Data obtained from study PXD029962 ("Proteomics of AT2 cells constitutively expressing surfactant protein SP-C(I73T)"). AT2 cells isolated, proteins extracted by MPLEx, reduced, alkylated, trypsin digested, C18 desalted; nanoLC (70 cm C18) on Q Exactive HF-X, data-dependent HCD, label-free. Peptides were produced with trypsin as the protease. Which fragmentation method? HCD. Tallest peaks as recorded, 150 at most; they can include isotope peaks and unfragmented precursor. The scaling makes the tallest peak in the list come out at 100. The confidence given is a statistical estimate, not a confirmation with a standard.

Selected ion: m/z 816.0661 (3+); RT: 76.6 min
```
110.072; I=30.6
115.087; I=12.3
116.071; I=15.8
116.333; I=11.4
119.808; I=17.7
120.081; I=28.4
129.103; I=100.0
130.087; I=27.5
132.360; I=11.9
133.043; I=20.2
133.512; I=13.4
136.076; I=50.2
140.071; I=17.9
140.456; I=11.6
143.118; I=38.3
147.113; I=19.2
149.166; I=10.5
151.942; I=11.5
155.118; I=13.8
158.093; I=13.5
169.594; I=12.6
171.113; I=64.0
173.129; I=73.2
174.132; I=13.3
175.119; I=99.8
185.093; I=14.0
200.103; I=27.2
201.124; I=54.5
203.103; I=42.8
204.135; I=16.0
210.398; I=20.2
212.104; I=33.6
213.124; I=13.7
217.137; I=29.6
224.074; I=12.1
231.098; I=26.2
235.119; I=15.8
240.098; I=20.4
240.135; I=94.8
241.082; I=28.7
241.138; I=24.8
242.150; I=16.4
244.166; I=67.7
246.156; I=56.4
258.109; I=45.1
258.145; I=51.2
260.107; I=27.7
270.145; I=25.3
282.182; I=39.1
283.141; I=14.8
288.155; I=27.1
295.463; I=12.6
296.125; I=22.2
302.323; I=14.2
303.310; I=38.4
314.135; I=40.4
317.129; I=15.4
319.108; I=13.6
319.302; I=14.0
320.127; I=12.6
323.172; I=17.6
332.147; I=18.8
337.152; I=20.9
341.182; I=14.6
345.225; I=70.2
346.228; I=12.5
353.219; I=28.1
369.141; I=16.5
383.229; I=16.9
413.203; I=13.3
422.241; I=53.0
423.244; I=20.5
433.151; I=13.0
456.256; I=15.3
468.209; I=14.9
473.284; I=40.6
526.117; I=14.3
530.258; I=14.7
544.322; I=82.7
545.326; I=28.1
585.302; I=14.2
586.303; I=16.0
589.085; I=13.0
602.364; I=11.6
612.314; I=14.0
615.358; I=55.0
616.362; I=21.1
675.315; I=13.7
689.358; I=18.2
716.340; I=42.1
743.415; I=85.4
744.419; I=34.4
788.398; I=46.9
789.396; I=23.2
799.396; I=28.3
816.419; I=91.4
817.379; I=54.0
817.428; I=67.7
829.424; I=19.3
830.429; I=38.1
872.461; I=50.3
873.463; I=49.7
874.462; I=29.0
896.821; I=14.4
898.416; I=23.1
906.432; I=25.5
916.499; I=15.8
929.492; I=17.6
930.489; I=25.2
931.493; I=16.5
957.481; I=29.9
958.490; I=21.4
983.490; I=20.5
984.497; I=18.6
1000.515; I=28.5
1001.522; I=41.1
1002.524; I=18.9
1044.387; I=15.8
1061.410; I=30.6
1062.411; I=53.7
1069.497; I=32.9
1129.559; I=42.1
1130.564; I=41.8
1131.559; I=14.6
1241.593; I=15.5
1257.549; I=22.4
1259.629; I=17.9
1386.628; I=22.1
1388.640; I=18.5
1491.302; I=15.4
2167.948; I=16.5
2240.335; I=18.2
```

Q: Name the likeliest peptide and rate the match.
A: {"KEQAQMLQTMQEQEQAAQGLR": 0.99}

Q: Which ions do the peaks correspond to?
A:
y1-NH3: 158.093
y1: 175.119
b3-NH3^2+: 185.093
b2-H2O: 240.135
b2-H2O isotope: 241.138
b2: 258.145
y3: 345.225
y3 isotope: 346.228
y4-NH3: 456.256
y4: 473.284
y5: 544.322
y5 isotope: 545.326
b5: 585.302
y6: 615.358
y6 isotope: 616.362
b6: 716.340
y7: 743.415
y7 isotope: 744.419
b7: 829.424
y8: 872.461
y8 isotope: 873.463
y8 2nd isotope: 874.462
a8: 929.492
b8: 957.481
b8 isotope: 958.490
y9-NH3: 983.490
y9-NH3 isotope: 984.497
y9: 1000.515
y10: 1129.559
y10 isotope: 1130.564
y10 2nd isotope: 1131.559